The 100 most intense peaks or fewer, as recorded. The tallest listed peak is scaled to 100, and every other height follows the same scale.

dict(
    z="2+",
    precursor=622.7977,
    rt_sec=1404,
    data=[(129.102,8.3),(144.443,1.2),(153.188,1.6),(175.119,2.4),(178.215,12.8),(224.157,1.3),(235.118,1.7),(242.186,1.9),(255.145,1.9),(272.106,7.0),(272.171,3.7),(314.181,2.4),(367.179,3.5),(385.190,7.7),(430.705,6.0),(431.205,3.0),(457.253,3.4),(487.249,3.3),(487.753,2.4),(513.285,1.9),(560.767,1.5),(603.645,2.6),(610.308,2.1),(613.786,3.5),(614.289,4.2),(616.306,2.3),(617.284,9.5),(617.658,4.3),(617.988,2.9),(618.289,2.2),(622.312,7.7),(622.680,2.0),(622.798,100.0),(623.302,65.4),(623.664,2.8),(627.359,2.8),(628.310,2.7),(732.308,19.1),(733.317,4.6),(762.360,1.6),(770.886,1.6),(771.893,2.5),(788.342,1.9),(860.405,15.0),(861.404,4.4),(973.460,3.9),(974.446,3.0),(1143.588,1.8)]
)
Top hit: C(pyrocam)KIKDC(cam)GQPR (moderate, 75%)
Neutral mass: 1243.581 Da
Peak assignments: 175.12 y(1); 242.19 internal-KI; 255.15 y(2)-NH3; 272.11 b(2); 272.17 y(2); 367.18 b(3)-H2O; 385.19 b(3); 430.71 y(7)^2; 431.21 y(7)^2+i; 457.25 y(4); 487.25 y(8)^2; 487.75 y(8)^2+i; 513.29 b(4); 613.79 precursor-H2O^2; 614.29 precursor-NH3^2; 617.28 y(5); 618.29 y(5)+i; 622.80 precursor^2; 623.30 precursor^2+i; 628.31 b(5); 732.31 y(6); 733.32 y(6)+i; 788.34 b(6); 860.41 y(7); 861.40 y(7)+i

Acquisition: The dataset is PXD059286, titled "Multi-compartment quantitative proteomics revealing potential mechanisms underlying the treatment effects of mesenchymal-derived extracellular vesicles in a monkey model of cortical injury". The sample material stems from Macaca mulatta. The sample: material: depleted plasma; health: cortical injury of primary motor cortex; time: 14 days after injury (before second infusion). Proteins were digested with trypsin. The instrument was Orbitrap Fusion Lumos, and the fragmentation method was HCD.